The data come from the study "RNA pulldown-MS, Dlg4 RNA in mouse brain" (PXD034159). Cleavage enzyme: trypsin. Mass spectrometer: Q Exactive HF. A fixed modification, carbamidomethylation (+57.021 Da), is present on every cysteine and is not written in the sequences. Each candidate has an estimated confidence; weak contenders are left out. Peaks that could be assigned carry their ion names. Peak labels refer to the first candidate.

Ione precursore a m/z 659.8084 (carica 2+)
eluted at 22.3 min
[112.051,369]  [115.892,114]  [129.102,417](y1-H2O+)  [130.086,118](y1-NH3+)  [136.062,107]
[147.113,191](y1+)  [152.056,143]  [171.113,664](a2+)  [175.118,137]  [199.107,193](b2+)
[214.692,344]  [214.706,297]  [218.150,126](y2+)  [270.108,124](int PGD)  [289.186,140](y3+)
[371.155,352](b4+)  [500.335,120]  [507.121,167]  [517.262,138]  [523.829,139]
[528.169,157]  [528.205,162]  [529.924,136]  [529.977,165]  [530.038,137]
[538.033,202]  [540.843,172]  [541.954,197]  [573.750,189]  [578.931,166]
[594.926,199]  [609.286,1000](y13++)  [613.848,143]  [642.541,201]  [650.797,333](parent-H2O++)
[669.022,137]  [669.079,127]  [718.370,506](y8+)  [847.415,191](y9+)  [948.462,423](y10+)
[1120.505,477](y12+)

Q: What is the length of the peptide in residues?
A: Peptide length = 14 residues.

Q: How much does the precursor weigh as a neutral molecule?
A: 1317.602 Da, i.e. (m/z − 1.00728) × 2.

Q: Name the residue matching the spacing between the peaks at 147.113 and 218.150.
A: Gap: 71.037 | Match: alanine (A) | Residue mass: 71.037

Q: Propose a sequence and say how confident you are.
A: TPGDTEGATAEAAK
Match confidence: confident

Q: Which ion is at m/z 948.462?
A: For m/z 948.462, the assignment is y10+: the last 10 residues (TEGATAEAAK), charge 1+.

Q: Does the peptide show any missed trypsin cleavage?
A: No, none.